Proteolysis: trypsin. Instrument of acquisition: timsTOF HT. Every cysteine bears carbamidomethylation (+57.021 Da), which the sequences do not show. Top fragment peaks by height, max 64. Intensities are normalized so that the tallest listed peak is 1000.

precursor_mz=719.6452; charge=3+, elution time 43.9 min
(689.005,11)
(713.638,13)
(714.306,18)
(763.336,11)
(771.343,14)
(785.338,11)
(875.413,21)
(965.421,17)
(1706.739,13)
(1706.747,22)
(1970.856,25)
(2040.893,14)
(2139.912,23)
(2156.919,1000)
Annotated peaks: 771.343 y6+ | 965.421 y8+ +HG | 785.338 y14++ | 1706.739 y15+ +H | 1970.856 y17+ +YT | 713.638 precursor-H2O+++ | 2156.919 precursor+
Peptide candidates:
- DAYTHTVSMDAHGSNMTYR (prob. 90%)
Calculated mass: 2155.9051 Da
Explained intensity: 90%
Bonds covered: 5 of 18
Neutral mass: 2155.914 Da
Residues whose order the peaks leave open: D1-A2, Y3-T4, T6-A11, H12-G13, S14-R19